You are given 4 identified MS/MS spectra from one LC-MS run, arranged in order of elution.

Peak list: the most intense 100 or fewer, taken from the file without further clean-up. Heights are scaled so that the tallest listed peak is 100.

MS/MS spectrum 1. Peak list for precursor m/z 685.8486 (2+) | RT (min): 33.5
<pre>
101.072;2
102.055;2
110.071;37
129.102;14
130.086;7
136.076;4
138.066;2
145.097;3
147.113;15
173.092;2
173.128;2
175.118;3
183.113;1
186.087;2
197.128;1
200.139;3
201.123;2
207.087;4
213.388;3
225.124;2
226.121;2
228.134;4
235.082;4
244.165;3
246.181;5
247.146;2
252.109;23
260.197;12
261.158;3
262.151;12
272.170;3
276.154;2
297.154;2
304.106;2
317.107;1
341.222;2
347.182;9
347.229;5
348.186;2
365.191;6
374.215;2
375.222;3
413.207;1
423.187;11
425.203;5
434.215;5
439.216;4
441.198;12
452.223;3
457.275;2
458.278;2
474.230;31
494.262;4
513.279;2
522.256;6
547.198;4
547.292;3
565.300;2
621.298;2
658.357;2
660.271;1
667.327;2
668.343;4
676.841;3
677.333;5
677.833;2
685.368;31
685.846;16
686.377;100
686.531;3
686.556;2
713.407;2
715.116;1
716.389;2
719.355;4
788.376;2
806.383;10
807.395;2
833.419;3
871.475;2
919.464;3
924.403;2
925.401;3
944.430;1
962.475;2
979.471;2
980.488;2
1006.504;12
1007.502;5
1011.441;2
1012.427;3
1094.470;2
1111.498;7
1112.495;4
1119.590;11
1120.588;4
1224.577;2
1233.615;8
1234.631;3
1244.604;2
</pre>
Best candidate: HNLSISGGSE[Methyl]DLK
Est. probability: 90%
Lower-ranked matches: none close
Theoretical neutral mass: 1369.6838 Da
Bond coverage: 9 of 12
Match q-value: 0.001
What each peak is:
- immonium H, 110.071
- b2, 252.109
- precursor++, 685.846
- y1, 147.113
- y1-H2O, 129.102
- y10, 1006.504
- y2, 260.197
- y11, 1119.590
- y8, 806.383
- b3-H2O, 347.182
- y12, 1233.615
- b11, 1111.498
- y1-NH3, 130.086
- b3, 365.191
- b4-H2O, 434.215
- y10 13C, 1007.502
- precursor-NH3++, 677.333
- y11 13C, 1120.588
- y7, 719.355
- b11 13C, 1112.495
- b2-NH3, 235.082
- int. NL, 228.134
- precursor-H2O++, 676.841
- y3, 375.222
- b5-H2O, 547.292
- int. NL-CO, 200.139
- b4, 452.223
- y9, 919.464
- int. LS-CO, 173.128
- b3-H2O 13C, 348.186
- int. LS, 201.123
- b11-NH3, 1094.470
- precursor-NH3++ 13C, 677.833
- y8-H2O, 788.376
- b5, 565.300
- b12, 1224.577
- int. LS-H2O, 183.113

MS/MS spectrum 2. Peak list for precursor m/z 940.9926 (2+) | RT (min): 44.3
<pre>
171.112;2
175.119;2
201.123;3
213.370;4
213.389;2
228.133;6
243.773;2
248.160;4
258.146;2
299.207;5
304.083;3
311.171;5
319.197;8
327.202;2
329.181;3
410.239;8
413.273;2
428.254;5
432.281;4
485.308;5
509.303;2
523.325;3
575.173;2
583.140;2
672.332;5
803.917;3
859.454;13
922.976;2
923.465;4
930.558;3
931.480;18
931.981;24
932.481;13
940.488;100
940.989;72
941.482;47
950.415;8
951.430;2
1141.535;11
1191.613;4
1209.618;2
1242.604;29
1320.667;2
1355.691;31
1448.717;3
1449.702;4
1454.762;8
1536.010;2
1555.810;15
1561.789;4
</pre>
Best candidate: ETGRLDYDKIQEIATK picked at isotope +1
Est. probability: 90%
Lower-ranked matches: none close
Theoretical neutral mass: 1878.9687 Da
Bond coverage: 6 of 15
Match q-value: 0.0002
What each peak is:
- precursor++, 940.488
- precursor++ 13C, 940.989
- precursor++ 13C2, 941.482
- precursor-NH3++, 931.981
- precursor-H2O++, 931.480
- precursor-NH3++ 13C, 932.481
- b8, 950.415
- y3, 319.197
- b6, 672.332
- y4, 432.281
- y2, 248.160
- b10, 1191.613
- b13, 1561.789
- b12, 1448.717
- y8, 930.558

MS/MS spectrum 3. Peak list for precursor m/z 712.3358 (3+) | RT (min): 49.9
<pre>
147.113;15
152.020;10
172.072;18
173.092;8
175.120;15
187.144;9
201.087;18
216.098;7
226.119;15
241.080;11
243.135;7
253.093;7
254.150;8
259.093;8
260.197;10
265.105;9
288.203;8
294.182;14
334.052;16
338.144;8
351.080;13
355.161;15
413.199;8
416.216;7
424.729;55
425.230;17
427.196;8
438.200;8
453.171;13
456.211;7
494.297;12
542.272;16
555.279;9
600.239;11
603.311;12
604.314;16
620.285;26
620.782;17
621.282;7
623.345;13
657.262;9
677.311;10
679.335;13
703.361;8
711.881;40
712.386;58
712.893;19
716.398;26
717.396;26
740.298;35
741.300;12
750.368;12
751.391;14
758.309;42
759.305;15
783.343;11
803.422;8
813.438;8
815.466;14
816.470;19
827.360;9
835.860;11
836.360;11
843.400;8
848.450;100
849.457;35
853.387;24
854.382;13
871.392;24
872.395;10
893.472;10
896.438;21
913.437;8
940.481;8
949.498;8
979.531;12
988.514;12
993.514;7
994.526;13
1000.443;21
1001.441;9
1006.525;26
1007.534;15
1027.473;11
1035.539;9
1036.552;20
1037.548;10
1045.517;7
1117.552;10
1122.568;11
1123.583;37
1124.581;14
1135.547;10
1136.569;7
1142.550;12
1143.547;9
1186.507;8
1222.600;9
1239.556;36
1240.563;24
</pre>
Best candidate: AEHDFGTIEQ[Deamidated]GTPQETVFK
Est. probability: 98%
Lower-ranked matches: none close
Theoretical neutral mass: 2133.9855 Da
Bond coverage: 16 of 18
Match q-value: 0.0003
What each peak is:
- y7, 848.450
- y7++, 424.729
- b7, 758.309
- y7 13C, 849.457
- b7-H2O, 740.298
- y9, 1006.525
- b8, 871.392
- b8-H2O, 853.387
- b9, 1000.443
- b2, 201.087
- y7++ 13C, 425.230
- y1, 147.113
- int. PQE, 355.161
- y9 13C, 1007.534
- int. PQ, 226.119
- y2, 294.182
- y6, 751.391
- b4, 453.171
- y5, 623.345
- b7-H2O 13C, 741.300
- y4, 494.297
- y9-H2O, 988.514
- b5, 600.239
- int. EQ[Deamidated]-H2O, 241.080
- y10, 1135.547
- y10-H2O, 1117.552
- b8 13C, 872.395
- b9 13C, 1001.441
- int. PQETV, 555.279
- b6, 657.262
- b8-H2O++, 427.196
- b3, 338.144
- a2, 173.092
- b11, 1186.507
- y8, 949.498
- int. EQ[Deamidated], 259.093
- a8, 843.400
- int. TPQE, 456.211
- int. IE, 243.135
- y7-NH3++, 416.216
- int. HD, 253.093

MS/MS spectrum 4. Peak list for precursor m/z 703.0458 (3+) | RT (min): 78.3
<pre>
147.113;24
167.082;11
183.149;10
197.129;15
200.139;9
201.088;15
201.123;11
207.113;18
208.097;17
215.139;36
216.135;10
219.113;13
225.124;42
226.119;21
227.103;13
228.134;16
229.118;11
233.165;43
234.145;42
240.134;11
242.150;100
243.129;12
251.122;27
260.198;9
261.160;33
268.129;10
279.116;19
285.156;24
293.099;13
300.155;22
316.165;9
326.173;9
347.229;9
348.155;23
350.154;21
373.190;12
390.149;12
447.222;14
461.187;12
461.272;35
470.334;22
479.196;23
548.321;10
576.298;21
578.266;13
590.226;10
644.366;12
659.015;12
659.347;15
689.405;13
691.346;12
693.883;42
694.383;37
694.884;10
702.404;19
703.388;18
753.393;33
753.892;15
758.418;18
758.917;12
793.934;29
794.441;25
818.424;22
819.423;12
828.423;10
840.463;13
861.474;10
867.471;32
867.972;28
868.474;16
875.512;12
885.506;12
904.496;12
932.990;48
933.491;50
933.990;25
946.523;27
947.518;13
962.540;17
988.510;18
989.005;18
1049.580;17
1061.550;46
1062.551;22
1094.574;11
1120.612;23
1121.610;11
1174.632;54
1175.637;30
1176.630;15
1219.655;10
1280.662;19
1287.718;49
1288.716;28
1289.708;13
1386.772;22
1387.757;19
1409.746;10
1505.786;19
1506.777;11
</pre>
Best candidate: IQMFAEVLLDKEIDNLSK picked at isotope +1
Est. probability: 99%
Lower-ranked matches: none close
Theoretical neutral mass: 2105.1078 Da
Bond coverage: 15 of 17
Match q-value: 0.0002
What each peak is:
- b2, 242.150
- y10, 1174.632
- y16++ 13C, 933.491
- y11, 1287.718
- y16++, 932.990
- y9, 1061.550
- b2-NH3, 225.124
- y2, 234.145
- y4, 461.272
- y15++, 867.471
- y10 13C, 1175.637
- y14++, 793.934
- y11 13C, 1288.716
- y15++ 13C, 867.972
- y8, 946.523
- int. MF-CO, 251.122
- y14++ 13C, 794.441
- y16++ 13C2, 933.990
- y1, 147.113
- int. MFAE, 479.196
- int. FAE, 348.155
- y7, 818.424
- int. AEV, 300.155
- y12, 1386.772
- y9 13C, 1062.551
- int. MFA, 350.154
- y5, 576.298
- int. MF, 279.116
- y17-NH3++, 988.510
- y17-NH3++ 13C, 989.005
- y13++, 758.418
- int. NL, 228.134
- y15++ 13C2, 868.474
- int. AE, 201.088
- int. FAEV, 447.222
- y8 13C, 947.518
- int. FA, 219.113
- b3, 373.190
- y11++, 644.366
- y7 13C, 819.423
- y13++ 13C, 758.917
- int. EV, 229.118
- int. LS, 201.123
- y2-H2O, 216.135
- int. NL-CO, 200.139
- y3, 347.229

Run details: Origin (species): Maribacter sp. MAR_2009_72. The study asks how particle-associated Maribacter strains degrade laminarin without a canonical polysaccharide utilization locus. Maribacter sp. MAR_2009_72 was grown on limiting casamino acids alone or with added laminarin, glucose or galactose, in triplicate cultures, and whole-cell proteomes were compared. The sample: strain: MAR_2009_72 (DSM 29384); material: cells; medium: HaHa_100V with 0.3 g/L casamino acids; treatment: galactose; dose: 2 g/L; time: harvest at OD600 0.25. Enzymatic digestion was performed using trypsin. Mass spectrometer: Q Exactive HF. Fragmentation method: HCD.